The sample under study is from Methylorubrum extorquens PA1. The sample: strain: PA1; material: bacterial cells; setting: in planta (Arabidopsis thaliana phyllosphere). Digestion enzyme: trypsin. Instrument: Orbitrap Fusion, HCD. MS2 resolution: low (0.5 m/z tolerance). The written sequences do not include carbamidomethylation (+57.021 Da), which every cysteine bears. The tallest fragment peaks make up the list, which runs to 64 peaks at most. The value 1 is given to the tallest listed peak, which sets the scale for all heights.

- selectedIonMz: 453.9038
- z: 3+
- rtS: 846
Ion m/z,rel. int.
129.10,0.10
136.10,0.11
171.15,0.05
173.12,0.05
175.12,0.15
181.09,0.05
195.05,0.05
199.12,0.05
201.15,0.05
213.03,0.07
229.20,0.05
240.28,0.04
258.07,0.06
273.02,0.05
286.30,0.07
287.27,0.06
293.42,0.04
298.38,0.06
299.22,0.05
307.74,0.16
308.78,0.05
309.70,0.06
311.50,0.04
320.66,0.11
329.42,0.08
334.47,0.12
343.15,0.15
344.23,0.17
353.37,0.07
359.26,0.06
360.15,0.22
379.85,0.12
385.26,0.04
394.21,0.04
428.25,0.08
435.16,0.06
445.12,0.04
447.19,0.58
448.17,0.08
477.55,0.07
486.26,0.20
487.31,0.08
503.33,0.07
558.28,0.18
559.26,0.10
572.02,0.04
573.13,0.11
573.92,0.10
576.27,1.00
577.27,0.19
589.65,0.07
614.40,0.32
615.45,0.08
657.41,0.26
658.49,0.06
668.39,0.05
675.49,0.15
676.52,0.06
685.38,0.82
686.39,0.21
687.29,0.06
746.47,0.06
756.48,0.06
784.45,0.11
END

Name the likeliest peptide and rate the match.
  TRVEQAVESGQR | 0.99

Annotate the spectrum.
ion	m/z
y1	175.12
y3	360.15
y4	447.19
y5	576.27
y6	675.49
y7	746.47
b2	258.07
b4	486.26
b5	614.40
b5²⁺	307.74
b6	685.38
b7	784.45
y5-H2O	558.28
b6²⁺ or y3-NH3	343.15
y4 isotope	448.17
b4 isotope	487.31
y5 isotope	577.27
b5 isotope	615.45
y6 isotope	676.52
b6 isotope	686.39